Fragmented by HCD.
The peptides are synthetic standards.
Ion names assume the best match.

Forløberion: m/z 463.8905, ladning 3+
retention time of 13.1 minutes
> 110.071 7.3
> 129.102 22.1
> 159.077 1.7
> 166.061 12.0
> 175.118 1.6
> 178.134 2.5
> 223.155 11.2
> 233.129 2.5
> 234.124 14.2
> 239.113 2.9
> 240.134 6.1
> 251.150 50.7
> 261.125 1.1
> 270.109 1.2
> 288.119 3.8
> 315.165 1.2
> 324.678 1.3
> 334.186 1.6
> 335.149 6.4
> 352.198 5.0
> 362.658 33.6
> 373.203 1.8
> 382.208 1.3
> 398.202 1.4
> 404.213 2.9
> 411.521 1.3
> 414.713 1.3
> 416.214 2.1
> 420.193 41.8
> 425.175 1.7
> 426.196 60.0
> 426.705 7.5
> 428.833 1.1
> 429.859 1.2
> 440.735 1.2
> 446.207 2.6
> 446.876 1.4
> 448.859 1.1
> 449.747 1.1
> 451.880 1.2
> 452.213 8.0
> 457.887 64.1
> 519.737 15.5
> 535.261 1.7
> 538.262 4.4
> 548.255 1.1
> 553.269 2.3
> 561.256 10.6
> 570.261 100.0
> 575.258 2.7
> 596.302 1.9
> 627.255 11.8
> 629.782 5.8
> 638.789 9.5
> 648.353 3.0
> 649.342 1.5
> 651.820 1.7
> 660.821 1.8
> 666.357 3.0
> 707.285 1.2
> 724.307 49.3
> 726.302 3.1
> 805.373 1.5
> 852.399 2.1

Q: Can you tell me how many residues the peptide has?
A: 11 amino acid residues.

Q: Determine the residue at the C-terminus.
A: R, that is, arginine.

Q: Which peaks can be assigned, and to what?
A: 175.118 = y1 +R; 335.149 = y2 +C(+57.02); 627.255 = y4 +YE; 724.307 = y5 +P; 362.658 = y5++; 852.399 = y6 +K; 426.705 = y6++; 519.737 = y8++ +GE; 570.261 = y9++ +T; 638.789 = y10++ +H; 426.196 = y10+++; 251.150 = b2 +LH; 352.198 = b3 +T; 538.262 = b5 +GE; 666.357 = b6 +K; 382.208 = b7++ +P; 707.285 = y5-NH3; 561.256 = y9-H2O++; 629.782 = y10-H2O++; 334.186 = b3-H2O; 324.678 = b6-H2O++; 373.203 = b7-H2O++; 223.155 = a2; 457.887 = precursor-H2O+++; 159.077 = int TG; 233.129 = int PY-CO; 239.113 = int HT; 261.125 = int PY; 270.109 = int TGE-H2O; 288.119 = int TGE; 315.165 = int GEK; 416.214 = int TGEK; 425.175 = int HTGE; 110.071 = Imm-H

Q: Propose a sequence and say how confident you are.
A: {"LHTGEKPYEC(+57.02)R": "99%"}